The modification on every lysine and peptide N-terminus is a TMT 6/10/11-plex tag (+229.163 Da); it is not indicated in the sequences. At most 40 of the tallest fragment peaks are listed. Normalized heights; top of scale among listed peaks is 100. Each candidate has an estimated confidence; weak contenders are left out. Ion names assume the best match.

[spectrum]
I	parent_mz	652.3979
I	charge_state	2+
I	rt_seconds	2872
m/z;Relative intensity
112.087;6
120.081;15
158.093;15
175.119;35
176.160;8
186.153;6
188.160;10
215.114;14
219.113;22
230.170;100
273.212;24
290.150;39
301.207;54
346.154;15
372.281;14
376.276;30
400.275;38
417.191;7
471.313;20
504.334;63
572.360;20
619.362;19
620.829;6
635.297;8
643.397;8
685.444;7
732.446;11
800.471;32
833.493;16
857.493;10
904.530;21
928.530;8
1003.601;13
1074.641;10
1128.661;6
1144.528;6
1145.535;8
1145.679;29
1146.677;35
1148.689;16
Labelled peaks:
- y1, 376.28
- y3, 504.33
- y4, 619.36
- y5, 732.45
- y6, 833.49
- y7, 904.53
- y8, 1003.60
- b1, 301.21
- b2, 400.28
- b3, 471.31
- b4, 572.36
- b5, 685.44
- b6, 800.47
- b7, 857.49
- b8, 928.53
- a1, 273.21
- a2, 372.28
- precursor-18^2+, 643.40
- tag ion, 230.17
Matches:
1. AVATLDGAK, probability 99%
Modifications: only the fixed ones; Formula: C52[13C]8H104N12[15N]2O17; Monoisotopic mass: 1302.7913 Da; Error: -7.7 ppm; Explained intensity: 62%; Cleavages seen: 8 of 8; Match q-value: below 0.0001; Organism: Equus caballus; Measured neutral mass: 1302.781 Da

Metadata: Biological source: Equus caballus. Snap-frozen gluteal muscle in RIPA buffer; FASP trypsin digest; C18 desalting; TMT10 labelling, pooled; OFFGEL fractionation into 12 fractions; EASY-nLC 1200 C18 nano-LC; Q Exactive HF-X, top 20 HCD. Sample details: strain: Warmblood; material: gluteus medius muscle; mixed groups: myofibrillar myopathy and control horses in one TMT10 set; extract: RIPA buffer protein extract, tryptic peptides. Proteins were digested with trypsin.